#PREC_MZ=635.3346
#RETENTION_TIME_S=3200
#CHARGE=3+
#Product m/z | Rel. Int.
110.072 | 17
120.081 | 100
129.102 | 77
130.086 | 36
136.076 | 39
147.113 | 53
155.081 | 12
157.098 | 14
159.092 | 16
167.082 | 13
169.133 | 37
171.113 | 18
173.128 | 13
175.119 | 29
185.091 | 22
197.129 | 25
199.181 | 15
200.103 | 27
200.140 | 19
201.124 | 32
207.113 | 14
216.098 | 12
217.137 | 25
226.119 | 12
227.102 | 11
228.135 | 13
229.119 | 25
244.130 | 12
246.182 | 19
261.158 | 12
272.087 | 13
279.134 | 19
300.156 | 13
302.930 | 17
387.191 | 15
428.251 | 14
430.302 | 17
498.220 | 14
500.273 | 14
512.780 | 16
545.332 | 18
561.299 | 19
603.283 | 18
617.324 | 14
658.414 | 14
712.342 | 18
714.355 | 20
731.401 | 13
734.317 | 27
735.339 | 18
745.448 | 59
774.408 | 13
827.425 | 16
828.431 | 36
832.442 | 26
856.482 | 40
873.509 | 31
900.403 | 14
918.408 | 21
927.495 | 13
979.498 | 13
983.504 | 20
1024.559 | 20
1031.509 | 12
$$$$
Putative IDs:
1) MN(+0.98)KEVMPSIQSLDALVK (prob. 95%)
Modified residues: deamidation on N2; Chemical formula: C82H142N20O27S2; Theoretical neutral mass: 1902.9795 Da; Error: +1.3 ppm; Matched intensity: 34%; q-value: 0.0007; Protein: Gastrokine-1 (GKN1, Q9NS71); Location: 86-102; Species: Homo sapiens; Precursor neutral mass: 1902.982 Da; Order not shown by the fragments: M1-V5, P7-S8, A14-L15
Fragment annotation:
129.102,y1-H2O
130.086,y1-NH3
147.113,y1
246.182,y2
300.156,internal-LDA
387.191,internal-SLDA
428.251,y8-H2O 2+
430.302,y4
545.332,y5
603.283,b5
658.414,y6
734.317,b6
745.448,y7
856.482,y8-NH3
873.509,y8
900.403,b8-H2O
918.408,b8

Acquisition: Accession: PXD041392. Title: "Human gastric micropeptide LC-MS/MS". The sample is from Homo sapiens. Sample conditions: extract: 3-10 kDa ultrafiltration fraction. The peptides result from digestion with trypsin. Acquisition details: instrument Orbitrap Fusion Lumos, fragmentation HCD.